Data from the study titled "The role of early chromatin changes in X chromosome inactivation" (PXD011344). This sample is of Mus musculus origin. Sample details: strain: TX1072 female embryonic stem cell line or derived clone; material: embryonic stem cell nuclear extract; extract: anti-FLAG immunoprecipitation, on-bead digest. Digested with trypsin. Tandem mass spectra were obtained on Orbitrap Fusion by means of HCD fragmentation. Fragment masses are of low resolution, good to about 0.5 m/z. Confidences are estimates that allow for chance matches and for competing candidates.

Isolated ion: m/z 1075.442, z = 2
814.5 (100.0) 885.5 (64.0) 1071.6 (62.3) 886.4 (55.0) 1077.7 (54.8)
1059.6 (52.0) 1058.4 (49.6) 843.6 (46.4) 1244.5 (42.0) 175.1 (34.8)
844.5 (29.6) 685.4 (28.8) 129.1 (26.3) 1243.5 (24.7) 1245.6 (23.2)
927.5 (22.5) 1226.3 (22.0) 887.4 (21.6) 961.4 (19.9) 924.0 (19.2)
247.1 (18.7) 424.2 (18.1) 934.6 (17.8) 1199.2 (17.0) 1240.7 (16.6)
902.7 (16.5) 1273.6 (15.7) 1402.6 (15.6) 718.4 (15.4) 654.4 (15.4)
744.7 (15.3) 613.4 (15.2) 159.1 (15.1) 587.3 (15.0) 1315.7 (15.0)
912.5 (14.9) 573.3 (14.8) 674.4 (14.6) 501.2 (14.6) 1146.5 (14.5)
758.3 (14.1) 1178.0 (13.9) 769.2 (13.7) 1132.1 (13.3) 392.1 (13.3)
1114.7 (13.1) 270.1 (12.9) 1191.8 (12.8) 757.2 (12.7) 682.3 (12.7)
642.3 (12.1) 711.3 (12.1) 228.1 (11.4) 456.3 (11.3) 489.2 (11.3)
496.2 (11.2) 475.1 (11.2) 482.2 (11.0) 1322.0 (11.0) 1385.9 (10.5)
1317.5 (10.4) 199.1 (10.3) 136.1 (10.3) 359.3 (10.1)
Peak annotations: 424.2 [y3] | 587.3 [y4] | 674.4 [y5] | 886.4 [y7] | 1058.4 [y9] | 1244.5 [y10] | 1315.7 [y11] | 1402.6 [y12] | 247.1 [b2] | 475.1 [b4] | 129.1 [y1-H2O] | 136.1 [Imm-Y] | 159.1 [Imm-W] | 887.4 [y7 isotope] | 1245.6 [y10 isotope]
Putative IDs: {"MDIDDGTSAWGDPN[+0.9840]SYNYK": "probable"}
Monoisotopic mass: 2148.8582 Da
Share of listed intensity explained: 25%
Bond coverage: 10 of 18
From protein: Trinucleotide repeat-containing gene 6B protein (Tnrc6b, Q8BKI2)
Residues: 921-939
Species: Mus musculus
Precursor neutral mass: 2148.869 Da